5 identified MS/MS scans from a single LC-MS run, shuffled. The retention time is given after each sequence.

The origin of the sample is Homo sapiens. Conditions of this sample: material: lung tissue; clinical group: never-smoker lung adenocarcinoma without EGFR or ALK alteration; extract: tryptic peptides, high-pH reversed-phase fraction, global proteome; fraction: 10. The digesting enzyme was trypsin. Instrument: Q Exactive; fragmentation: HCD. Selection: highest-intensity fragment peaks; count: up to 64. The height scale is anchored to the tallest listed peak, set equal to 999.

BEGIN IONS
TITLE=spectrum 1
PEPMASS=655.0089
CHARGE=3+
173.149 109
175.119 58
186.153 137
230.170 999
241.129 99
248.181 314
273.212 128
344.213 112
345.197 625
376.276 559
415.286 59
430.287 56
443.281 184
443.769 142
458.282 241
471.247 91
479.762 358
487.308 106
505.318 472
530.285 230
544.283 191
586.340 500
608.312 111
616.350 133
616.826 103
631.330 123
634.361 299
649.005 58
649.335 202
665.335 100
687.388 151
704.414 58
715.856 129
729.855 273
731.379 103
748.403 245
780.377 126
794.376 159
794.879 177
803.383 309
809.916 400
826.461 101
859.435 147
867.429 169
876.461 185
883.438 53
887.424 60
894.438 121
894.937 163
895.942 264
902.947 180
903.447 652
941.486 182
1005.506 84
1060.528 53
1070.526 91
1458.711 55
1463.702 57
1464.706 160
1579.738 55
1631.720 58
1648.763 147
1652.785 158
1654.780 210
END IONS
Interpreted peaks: [(376.28, "y1"), (505.32, "y2"), (634.36, "y3"), (748.40, "y4"), (876.46, "y5"), (1005.51, "y6"), (809.92, "y11(2+)"), (345.20, "b1"), (458.28, "b2"), (586.34, "b3"), (687.39, "b4"), (479.76, "b6(2+)"), (544.28, "b7(2+)"), (608.31, "b8(2+)"), (665.34, "b9(2+)"), (1458.71, "b10"), (729.86, "b10(2+)"), (794.38, "b11(2+)"), (487.31, "y2-H2O"), (616.35, "y3-H2O"), (731.38, "y4-NH3"), (859.44, "y5-NH3"), (826.46, "b5-NH3"), (941.49, "b6-NH3"), (471.25, "b6-NH3(2+)"), (1070.53, "b7-NH3"), (430.29, "a2"), (649.01, "prec-H2O(3+)"), (649.34, "prec-NH3(3+)"), (230.17, "tag ion"), (794.88, "b11(2+) 13C")]
Proposed peptides:
1. (tmt)-DLQTRDEQNEEK(tmt) | secure, 99%
Recorded at 88.4 min

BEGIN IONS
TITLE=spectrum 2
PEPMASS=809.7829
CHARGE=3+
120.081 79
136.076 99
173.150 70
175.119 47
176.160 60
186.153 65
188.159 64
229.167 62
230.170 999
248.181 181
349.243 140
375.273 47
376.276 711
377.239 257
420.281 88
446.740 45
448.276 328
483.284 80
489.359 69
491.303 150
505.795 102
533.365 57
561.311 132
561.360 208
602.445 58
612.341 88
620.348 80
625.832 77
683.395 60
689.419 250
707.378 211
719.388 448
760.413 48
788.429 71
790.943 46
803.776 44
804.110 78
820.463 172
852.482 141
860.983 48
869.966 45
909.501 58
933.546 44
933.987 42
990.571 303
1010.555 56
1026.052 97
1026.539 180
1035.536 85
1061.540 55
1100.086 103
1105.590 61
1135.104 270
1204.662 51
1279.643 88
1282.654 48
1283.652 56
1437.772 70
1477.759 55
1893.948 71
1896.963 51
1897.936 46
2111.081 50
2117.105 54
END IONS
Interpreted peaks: [(376.28, "y1"), (491.30, "y2"), (620.35, "y3"), (707.38, "y4"), (820.46, "y5"), (933.55, "y6"), (990.57, "y7"), (1105.59, "y8"), (1204.66, "y9"), (788.43, "y13(2+)"), (869.97, "y14(2+)"), (933.99, "y15(2+)"), (1026.05, "y17(2+)"), (377.24, "b1"), (448.28, "b2"), (561.36, "b3"), (689.42, "b4"), (852.48, "b5"), (909.50, "b6"), (1010.56, "b7"), (612.34, "b9(2+)"), (1437.77, "b11"), (719.39, "b11(2+)"), (860.98, "b14(2+)"), (1026.54, "b17(2+)"), (1477.76, "b12-NH3"), (349.24, "a1"), (420.28, "a2"), (533.37, "a3"), (803.78, "prec-H2O(3+)"), (804.11, "prec-NH3(3+)"), (120.08, "Imm-F"), (136.08, "Imm-Y"), (230.17, "tag ion")]
Proposed peptides:
1. (tmt)-FAIQYGTGRVDGILSEDK(tmt) | secure, 99%
Recorded at 155.3 min

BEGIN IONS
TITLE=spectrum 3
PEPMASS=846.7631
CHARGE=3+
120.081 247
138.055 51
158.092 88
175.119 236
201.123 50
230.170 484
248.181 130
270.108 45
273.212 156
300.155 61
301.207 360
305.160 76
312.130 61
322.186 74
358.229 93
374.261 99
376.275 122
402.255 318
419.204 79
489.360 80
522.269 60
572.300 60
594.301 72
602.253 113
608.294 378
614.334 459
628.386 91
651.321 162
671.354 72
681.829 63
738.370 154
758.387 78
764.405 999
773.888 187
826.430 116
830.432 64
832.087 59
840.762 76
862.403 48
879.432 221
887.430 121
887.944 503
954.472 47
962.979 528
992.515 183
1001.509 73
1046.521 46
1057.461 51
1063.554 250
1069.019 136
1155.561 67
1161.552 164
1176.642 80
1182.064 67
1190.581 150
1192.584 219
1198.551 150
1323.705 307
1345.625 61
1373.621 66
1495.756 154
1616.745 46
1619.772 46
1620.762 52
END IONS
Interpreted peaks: [(175.12, "y1"), (322.19, "y2"), (594.30, "y5"), (651.32, "y6"), (764.41, "y7"), (879.43, "y8"), (992.52, "y9"), (1063.55, "y10"), (1176.64, "y11"), (1323.71, "y12"), (1495.76, "y14"), (826.43, "y15(2+)"), (962.98, "y18(2+)"), (1069.02, "y20(2+)"), (301.21, "b1"), (402.26, "b2"), (614.33, "b4"), (671.35, "b5"), (758.39, "b6"), (887.43, "b7"), (522.27, "b8(2+)"), (608.29, "b10(2+)"), (681.83, "b11(2+)"), (738.37, "b12(2+)"), (773.89, "b13(2+)"), (830.43, "b14(2+)"), (887.94, "b15(2+)"), (1001.51, "b18(2+)"), (158.09, "y1-NH3"), (305.16, "y2-NH3"), (419.20, "y3-NH3"), (862.40, "y8-NH3"), (1046.52, "y10-NH3"), (954.47, "y18-NH3(2+)"), (1198.55, "b10-NH3"), (1345.63, "b11-NH3"), (273.21, "a1"), (374.26, "a2"), (840.76, "prec-H2O(3+)"), (270.11, "int PDG"), (300.16, "int ALD"), (120.08, "Imm-F"), (230.17, "tag ion")]
Proposed peptides:
1. (tmt)-ATPDGSERGDFLALDLGGTNFR | secure, 99%
Recorded at 158.3 min

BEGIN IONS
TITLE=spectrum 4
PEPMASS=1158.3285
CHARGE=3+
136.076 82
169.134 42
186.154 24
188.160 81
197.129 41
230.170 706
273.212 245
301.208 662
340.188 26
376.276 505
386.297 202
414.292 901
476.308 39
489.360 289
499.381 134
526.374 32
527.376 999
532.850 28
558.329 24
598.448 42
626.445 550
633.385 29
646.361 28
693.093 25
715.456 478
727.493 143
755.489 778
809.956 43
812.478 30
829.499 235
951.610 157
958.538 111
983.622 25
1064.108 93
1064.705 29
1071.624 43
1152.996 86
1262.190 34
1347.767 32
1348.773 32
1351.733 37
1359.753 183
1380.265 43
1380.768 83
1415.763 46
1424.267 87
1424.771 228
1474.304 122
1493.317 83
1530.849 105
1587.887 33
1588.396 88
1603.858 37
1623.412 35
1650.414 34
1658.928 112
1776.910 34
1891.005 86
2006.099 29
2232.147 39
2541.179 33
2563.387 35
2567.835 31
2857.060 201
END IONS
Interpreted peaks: [(376.28, "y1"), (489.36, "y2"), (715.46, "y4"), (829.50, "y5"), (958.54, "y6"), (1071.62, "y7"), (1347.77, "y9"), (809.96, "y11(2+)"), (1359.75, "y21(2+)"), (1424.27, "y22(2+)"), (301.21, "b1"), (414.29, "b2"), (527.38, "b3"), (626.45, "b4"), (755.49, "b5"), (951.61, "b7"), (812.48, "y5-NH3"), (1415.76, "y22-NH3(2+)"), (273.21, "a1"), (386.30, "a2"), (499.38, "a3"), (598.45, "a4"), (727.49, "a5"), (169.13, "int PV-CO"), (197.13, "int PV"), (340.19, "int PEI"), (136.08, "Imm-Y"), (230.17, "tag ion"), (1348.77, "y9 13C"), (1424.77, "y22(2+) 13C")]
Proposed peptides:
1. (tmt)-ALLVEPVINSYLLAERDLYLENPEIK(tmt) | secure, 99%
Recorded at 179.5 min

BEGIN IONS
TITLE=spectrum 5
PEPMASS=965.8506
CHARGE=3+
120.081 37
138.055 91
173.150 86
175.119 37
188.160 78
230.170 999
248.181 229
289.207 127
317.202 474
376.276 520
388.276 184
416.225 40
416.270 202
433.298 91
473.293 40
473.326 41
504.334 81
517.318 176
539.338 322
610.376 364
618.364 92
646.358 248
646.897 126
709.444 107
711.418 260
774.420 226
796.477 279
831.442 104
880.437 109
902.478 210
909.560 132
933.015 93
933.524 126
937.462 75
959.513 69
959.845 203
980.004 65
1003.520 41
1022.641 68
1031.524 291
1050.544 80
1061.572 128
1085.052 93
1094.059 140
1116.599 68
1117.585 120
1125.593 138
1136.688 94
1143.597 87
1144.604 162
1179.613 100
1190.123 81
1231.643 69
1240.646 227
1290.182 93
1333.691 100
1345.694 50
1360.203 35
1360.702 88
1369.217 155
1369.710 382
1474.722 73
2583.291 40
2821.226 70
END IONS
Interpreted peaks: [(376.28, "y1"), (539.34, "y2"), (610.38, "y3"), (709.44, "y4"), (796.48, "y5"), (909.56, "y6"), (1022.64, "y7"), (1136.69, "y8"), (646.90, "y9(2+)"), (711.42, "y10(2+)"), (933.02, "y14(2+)"), (1061.57, "y17(2+)"), (1125.59, "y18(2+)"), (1190.12, "y19(2+)"), (1240.65, "y20(2+)"), (1290.18, "y21(2+)"), (317.20, "b1"), (416.27, "b2"), (517.32, "b3"), (646.36, "b4"), (774.42, "b5"), (831.44, "b6"), (902.48, "b7"), (1031.52, "b8"), (1144.60, "b9"), (1231.64, "b10"), (1474.72, "b12"), (880.44, "b14(2+)"), (937.46, "b15(2+)"), (1050.54, "b17(2+)"), (1094.06, "b18(2+)"), (1143.60, "b19(2+)"), (1116.60, "y18-H2O(2+)"), (1085.05, "b18-H2O(2+)"), (289.21, "a1"), (388.28, "a2"), (618.36, "a4"), (1003.52, "a8"), (959.85, "prec-H2O(3+)"), (230.17, "tag ion"), (933.52, "y14(2+) 13C")]
Proposed peptides:
1. (tmt)-SVTEQGAELSNEERNLLSVAYK(tmt) | secure, 99%
Recorded at 160.2 min